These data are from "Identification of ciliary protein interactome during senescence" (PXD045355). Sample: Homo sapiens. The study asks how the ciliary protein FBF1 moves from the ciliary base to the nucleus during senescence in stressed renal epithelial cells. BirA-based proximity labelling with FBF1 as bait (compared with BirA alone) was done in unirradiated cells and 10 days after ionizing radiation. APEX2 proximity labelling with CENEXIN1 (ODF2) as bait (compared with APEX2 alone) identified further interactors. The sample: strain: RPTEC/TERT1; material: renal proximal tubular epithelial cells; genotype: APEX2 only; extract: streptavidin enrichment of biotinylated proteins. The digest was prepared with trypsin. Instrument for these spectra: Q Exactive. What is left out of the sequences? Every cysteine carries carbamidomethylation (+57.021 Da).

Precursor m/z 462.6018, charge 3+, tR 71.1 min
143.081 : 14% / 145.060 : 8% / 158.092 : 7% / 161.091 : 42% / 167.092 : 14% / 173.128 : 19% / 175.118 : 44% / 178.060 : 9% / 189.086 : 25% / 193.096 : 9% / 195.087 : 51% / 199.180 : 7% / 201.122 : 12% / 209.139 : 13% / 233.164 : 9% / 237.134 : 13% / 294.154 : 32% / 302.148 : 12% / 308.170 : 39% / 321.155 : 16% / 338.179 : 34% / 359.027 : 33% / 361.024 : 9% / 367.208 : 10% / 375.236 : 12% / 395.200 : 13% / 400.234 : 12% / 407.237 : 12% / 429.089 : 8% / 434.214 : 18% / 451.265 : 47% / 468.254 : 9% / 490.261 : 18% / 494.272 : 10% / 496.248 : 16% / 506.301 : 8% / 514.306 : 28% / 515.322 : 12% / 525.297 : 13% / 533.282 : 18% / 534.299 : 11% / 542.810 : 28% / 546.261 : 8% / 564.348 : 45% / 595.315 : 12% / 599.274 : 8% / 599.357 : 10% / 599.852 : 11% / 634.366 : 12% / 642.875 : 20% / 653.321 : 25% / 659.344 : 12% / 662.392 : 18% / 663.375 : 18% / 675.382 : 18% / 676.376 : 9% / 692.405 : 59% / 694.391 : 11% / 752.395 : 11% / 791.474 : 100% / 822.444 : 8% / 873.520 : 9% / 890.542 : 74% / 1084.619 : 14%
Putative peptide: TSIGHVVQLLYR, 99%
Modified residues: none; Chemical formula: C63H104N18O17; Error: +0.6 ppm; Explained intensity: 71%; Backbone bonds with an ion: 11 of 11; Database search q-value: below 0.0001
Fragment assignments: 158.092 = y_1-NH3 | 161.091 = a_2 | 167.092 = internal-GH-CO | 173.128 = internal-SI-CO | 175.118 = y_1 | 189.086 = b_2 | 195.087 = internal-GH | 201.122 = internal-SI | 209.139 = internal-HV-CO | 237.134 = internal-HV | 294.154 = internal-GHV | 308.170 = internal-IGH | 321.155 = y_2-NH3 | 338.179 = y_2 | 395.200 = internal-SIGH | 407.237 = internal-IGHV | 451.265 = y_3 | 468.254 = a_5 | 496.248 = b_5 | 514.306 = y_8^2+ | 534.299 = y_9-NH3^2+ | 542.810 = y_9^2+ | 564.348 = y_4 | 595.315 = b_6 | 599.357 = y_10^2+ | 642.875 = y_11^2+ | 675.382 = y_5-NH3 | 676.376 = b_7-H2O | 692.405 = y_5 | 694.391 = b_7 | 791.474 = y_6 | 822.444 = b_8 | 873.520 = y_7-NH3 | 890.542 = y_7 | 1084.619 = y_9